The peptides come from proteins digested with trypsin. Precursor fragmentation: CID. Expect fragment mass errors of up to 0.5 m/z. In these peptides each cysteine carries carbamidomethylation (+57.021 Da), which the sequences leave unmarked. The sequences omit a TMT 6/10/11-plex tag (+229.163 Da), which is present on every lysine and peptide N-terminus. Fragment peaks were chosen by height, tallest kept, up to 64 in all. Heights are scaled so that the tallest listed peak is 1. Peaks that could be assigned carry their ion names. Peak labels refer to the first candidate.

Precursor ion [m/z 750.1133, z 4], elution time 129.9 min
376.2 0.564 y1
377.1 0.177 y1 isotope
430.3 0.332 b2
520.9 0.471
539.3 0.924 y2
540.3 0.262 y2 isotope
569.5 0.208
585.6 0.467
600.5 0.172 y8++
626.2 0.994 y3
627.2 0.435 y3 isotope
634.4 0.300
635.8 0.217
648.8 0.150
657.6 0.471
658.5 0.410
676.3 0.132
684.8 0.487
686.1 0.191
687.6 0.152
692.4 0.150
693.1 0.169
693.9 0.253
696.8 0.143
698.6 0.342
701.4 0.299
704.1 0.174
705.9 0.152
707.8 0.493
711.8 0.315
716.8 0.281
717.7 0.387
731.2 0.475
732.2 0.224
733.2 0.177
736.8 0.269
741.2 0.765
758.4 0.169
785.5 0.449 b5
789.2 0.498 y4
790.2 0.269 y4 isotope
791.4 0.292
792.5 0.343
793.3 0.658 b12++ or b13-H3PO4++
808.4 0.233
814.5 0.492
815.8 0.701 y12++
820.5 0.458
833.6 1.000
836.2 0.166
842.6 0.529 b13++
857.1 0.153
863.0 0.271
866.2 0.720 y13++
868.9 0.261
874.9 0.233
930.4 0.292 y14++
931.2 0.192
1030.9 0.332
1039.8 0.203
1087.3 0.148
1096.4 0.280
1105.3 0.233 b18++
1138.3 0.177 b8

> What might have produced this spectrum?
SLPEES[Phospho]GEETDTVDPVTLYSYK
Estimated confidence: good, 85%
Close rivals: S[Phospho]LPEESGEETDTVDPVTLYSYK - speculative, 10%
Positional isomers that this scan does not fully resolve.

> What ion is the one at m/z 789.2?
Peak at m/z 789.2, assigned y4: the last 4 residues (YSYK), charge 1+.

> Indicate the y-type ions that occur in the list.
y1, y2, y3, y4, y8, y12, y13 and y14.